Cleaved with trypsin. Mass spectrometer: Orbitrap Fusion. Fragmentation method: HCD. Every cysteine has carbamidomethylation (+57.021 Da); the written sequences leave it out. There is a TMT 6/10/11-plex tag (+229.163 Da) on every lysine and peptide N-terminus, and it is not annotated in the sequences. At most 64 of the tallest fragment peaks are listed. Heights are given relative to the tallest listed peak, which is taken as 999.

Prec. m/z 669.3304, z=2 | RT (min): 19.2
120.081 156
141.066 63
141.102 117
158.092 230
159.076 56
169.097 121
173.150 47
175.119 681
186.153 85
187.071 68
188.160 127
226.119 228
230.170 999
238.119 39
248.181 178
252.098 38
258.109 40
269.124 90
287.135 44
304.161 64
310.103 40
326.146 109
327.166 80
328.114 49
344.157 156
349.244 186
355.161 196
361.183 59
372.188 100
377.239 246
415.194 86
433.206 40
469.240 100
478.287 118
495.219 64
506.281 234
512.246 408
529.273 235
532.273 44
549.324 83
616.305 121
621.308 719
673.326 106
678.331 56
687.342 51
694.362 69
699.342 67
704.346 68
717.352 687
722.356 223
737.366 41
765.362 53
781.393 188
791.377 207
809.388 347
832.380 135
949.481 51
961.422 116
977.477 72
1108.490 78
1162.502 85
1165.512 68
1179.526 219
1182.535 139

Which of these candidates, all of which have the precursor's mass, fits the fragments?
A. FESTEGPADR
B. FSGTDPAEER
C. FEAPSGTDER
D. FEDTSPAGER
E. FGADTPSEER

D, i.e. FEDTSPAGER. Totals of matched b and y ions: 8 for A, 6 for B, 6 for C, 14 for D and 5 for E.

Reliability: near certain
Labelled peaks:
120.081,imm. F
141.102,int(PA-CO)
158.092,y1-NH3
159.076,int(GE-CO)
169.097,int(PA)
175.119,y1
187.071,int(GE)
226.119,int(PAG)
230.170,intact tag
258.109,int(AGE)
287.135,y2-NH3
304.161,y2
344.157,y3-NH3
349.244,a1
355.161,int(PAGE)
361.183,y3
377.239,b1
415.194,y4-NH3
478.287,a2
506.281,b2
512.246,y5-NH3
529.273,y5
616.305,y6
621.308,b3
694.362,a4
699.342,y7-H2O
704.346,b4-H2O
717.352,y7
722.356,b4
781.393,a5
791.377,b5-H2O
809.388,b5
832.380,y8
949.481,a7
961.422,y9
977.477,b7